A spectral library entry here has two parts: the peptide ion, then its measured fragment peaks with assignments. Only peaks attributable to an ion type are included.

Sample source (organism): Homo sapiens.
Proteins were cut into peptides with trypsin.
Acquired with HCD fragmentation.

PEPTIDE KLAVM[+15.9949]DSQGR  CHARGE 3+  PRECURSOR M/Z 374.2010
412.296 1.000 [b4]
360.202 0.857 [y3]
562.263 0.729 [y5]
447.235 0.621 [y4]
232.143 0.573 [y2]
343.175 0.268 [y3-NH3]
544.252 0.213 [y5-H2O]
384.301 0.189 [a4]
175.121 0.172 [y1]
495.333 0.148 [b5-CH4SO]
263.072 0.142 [int M[+15.9949]D]
395.268 0.133 [b4-NH3]
313.227 0.124 [b3]
674.364 0.110 [b6]
143.119 0.102 [int AV-CO]
280.170 0.099 [b5^2+]
215.115 0.087 [y2-NH3]
158.094 0.085 [y1-NH3]
430.210 0.073 [y4-NH3]
559.332 0.070 [b5]
645.302 0.066 [y6-CH4SO]
296.199 0.064 [b3-NH3]
242.188 0.061 [b2]
185.130 0.055 [int LA]
225.162 0.055 [b2-NH3]
224.177 0.052 [b2-H2O]
691.288 0.052 [y6-H2O]
610.363 0.051 [b6-CH4SO]
171.114 0.050 [int AV]
429.224 0.048 [y4-H2O]
295.216 0.047 [b3-H2O]
318.149 0.047 [int AVM[+15.9949]]
Conf.: very high

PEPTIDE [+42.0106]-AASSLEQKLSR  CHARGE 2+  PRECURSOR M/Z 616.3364
185.092 1.000 [b2]
175.119 0.934 [y1]
760.432 0.698 [y6]
341.145 0.688 [b4-H2O]
960.548 0.578 [y8]
524.292 0.545 [y9^2+]
559.813 0.463 [y10^2+]
873.519 0.459 [y7]
375.235 0.432 [y3]
631.386 0.409 [y5]
262.151 0.401 [y2]
1047.579 0.370 [y9]
254.113 0.351 [b3-H2O]
480.777 0.339 [y8^2+]
102.055 0.287 [E immonium]
503.327 0.264 [y4]
101.071 0.262 [Q immonium]
454.230 0.260 [b5-H2O]
1030.557 0.256 [y9-NH3]
272.124 0.234 [b3]
607.837 0.231 [precursor-H2O^2+ 13C]
607.335 0.208 [precursor-H2O^2+]
244.128 0.189 [a3]
359.194 0.147 [int ASSL]
Conf.: very high